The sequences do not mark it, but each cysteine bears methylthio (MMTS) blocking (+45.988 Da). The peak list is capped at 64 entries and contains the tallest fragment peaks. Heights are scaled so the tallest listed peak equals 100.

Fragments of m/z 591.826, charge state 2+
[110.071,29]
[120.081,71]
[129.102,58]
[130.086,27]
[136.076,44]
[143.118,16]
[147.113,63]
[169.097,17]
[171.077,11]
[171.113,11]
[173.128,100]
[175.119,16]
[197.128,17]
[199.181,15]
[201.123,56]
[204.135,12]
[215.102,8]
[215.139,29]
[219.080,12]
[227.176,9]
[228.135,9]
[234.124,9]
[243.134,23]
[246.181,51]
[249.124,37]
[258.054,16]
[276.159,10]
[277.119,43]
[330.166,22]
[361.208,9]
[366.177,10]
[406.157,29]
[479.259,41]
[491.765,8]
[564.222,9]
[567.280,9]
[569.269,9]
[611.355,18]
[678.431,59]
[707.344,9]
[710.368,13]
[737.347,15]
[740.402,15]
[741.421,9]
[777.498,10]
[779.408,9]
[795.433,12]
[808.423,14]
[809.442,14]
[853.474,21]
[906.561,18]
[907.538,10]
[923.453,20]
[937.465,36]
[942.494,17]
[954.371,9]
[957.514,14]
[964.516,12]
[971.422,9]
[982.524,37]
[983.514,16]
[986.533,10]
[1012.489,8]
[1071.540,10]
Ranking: {"FEEVPIAHIK": "80%", "SLEIEPRNPK": "10%"}
Observed mass: 1181.637 Da
Annotation under the best match: immonium F at 120.081, y1 at 147.113, y6 at 678.431, y1-H2O at 129.102, b2 at 277.119, a2 at 249.124, immonium H at 110.071, b3 at 406.157, y1-NH3 at 130.086, y7 at 777.498

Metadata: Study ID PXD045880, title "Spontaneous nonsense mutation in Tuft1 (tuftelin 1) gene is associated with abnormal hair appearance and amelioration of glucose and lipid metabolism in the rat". Organism(s): Rattus norvegicus. The sample: strain: BXH6 recombinant inbred; material: liver; genotype: wild type. Proteolysis: trypsin. Spectra from Orbitrap Exploris 480, fragmentation method HCD.